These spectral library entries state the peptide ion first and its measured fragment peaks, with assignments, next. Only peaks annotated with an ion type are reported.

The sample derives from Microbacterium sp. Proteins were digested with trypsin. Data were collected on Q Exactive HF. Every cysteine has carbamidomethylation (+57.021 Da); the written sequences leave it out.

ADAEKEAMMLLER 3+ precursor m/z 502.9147
104.053  100 = immonium M
159.077  32 = a2
175.119  66 = y1
187.071  31 = b2
201.087  6 = internal AE
304.161  27 = y2
417.245  67 = y3
530.331  62 = y4
644.291  6 = b6
661.373  42 = y5
715.326  26 = b7
846.360  10 = b8
863.447  9 = y7
992.489  18 = y8
Probability: 99%

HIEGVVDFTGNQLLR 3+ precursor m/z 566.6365
120.081  100 = immonium F
158.092  3 = y1-NH3
175.119  30 = y1
215.103  8 = internal VD
223.155  18 = a2
235.108  8 = internal DF-CO
251.151  22 = b2
263.101  5 = internal DF
288.202  9 = y2
401.286  9 = y3
437.213  6 = b4
508.286  8 = a5
529.347  6 = y4
536.281  28 = b5
635.349  9 = b6
643.389  8 = y5
683.381  5 = y6-NH3
700.411  41 = y6
705.856  3 = b13^2+
750.377  23 = b7
801.459  20 = y7
897.450  5 = b8
948.526  3 = y8
1063.549  6 = y9
Probability: 99%

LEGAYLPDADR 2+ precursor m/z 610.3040
86.097  100 = immonium L/I
102.055  43 = immonium E
136.075  27 = immonium Y
175.119  43 = y1
187.071  6 = internal EG
215.139  48 = a2
243.134  24 = b2
258.109  6 = internal EGA
292.128  5 = internal GAY
300.155  23 = b3
361.183  28 = y3
573.262  46 = y5
686.346  18 = y6
849.408  30 = y7
977.465  53 = y9
1106.503  7 = y10
Probability: 99%

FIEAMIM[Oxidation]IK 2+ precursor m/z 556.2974
84.081  25 = immonium K-NH3
86.097  100 = immonium L/I
102.055  10 = immonium E
120.081  73 = immonium F
129.102  26 = y1-H2O
130.086  15 = y1-NH3
147.113  24 = y1
233.164  60 = a2
261.159  10 = b2
343.232  4 = y3-CH4SO
407.232  4 = y3
658.394  4 = y6-CH4SO
722.390  4 = y6
787.439  12 = y7-CH4SO
851.441  10 = y7
Probability: 90%
Other possibilities: FIEAM[Oxidation]IMIK 10%